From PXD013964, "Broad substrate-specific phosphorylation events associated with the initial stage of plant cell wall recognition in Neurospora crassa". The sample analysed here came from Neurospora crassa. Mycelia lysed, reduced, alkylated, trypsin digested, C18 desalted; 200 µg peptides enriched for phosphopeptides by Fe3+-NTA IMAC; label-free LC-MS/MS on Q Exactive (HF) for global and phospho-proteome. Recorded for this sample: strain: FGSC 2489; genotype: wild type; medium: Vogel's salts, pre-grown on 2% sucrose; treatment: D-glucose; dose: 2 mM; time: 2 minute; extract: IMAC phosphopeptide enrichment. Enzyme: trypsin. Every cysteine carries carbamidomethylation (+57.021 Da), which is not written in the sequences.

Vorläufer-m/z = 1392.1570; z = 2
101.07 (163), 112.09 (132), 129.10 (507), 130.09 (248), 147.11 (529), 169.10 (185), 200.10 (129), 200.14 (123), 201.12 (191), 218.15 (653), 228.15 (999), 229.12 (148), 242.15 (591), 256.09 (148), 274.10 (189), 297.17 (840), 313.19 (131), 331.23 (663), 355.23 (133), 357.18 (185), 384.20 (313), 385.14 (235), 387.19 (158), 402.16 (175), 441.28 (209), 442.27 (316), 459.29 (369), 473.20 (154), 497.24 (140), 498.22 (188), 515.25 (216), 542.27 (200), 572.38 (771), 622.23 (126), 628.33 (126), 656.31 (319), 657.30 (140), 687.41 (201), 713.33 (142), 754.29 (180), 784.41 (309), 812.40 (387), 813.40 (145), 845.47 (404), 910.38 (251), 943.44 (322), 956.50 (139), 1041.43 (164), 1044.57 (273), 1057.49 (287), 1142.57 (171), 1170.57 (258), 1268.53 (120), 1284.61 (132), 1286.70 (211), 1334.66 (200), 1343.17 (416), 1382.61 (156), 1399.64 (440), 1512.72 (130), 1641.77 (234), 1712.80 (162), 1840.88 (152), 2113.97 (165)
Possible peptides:
* RAS[Phospho]SSANGVMNINDLEAQGTDLQIAK | 75%
* RASS[Phospho]SANGVMNINDLEAQGTDLQIAK | 15%
* RASSS[Phospho]ANGVMNINDLEAQGTDLQIAK | 5%
The fragments leave the site open.
Protein match: DUF6699 domain-containing protein (NCU05498, Q7S6U1) | Protein positions: 32-57 | Protein's organism: Neurospora crassa | Observed mass: 2782.299 Da
Marked peaks (first sequence): 228.15 (b2), 297.17 (b3-98), 572.38 (y5), 331.23 (y3), 218.15 (y2), 242.15 (int(LQ)), 147.11 (y1), 129.10 (y1-18), 1399.64 (b14-98), 1343.17 (parent-98(2+)), 845.47 (y8), 812.40 (b9-98), 459.29 (y4), 943.44 (b10-98), 656.31 (b7-98), 442.27 (y4-17), 384.20 (b4-98), 1057.49 (b11-98), 1044.57 (y10), 1170.57 (b12-98), 910.38 (b9), 130.09 (y1-17), 1641.77 (b16-98), 1286.70 (y12), 441.28 (y4-18), 687.41 (y6), 542.27 (b6-98), 201.12 (y2-17), 274.10 (int(GTD)), 357.18 (int(DLQ)), 754.29 (b7), 402.16 (int(QGTD)), 1142.57 (y22-18(2+)), 2113.97 (b21-98), 1041.43 (b10), 101.07 (immonium Q), 1712.80 (b17-98), 387.19 (int(GTDL)), 256.09 (int(GTD-18)), 229.12 (int(DL)), 713.33 (b8-98), 956.50 (y9-17), 355.23 (int(LQI)), 1284.61 (b13-98), 112.09 (immonium R-17), 313.19 (int(QIA)), 1512.72 (b15-98), 200.10 (int(AQ)), 622.23 (b6-18), 200.14 (y2-18)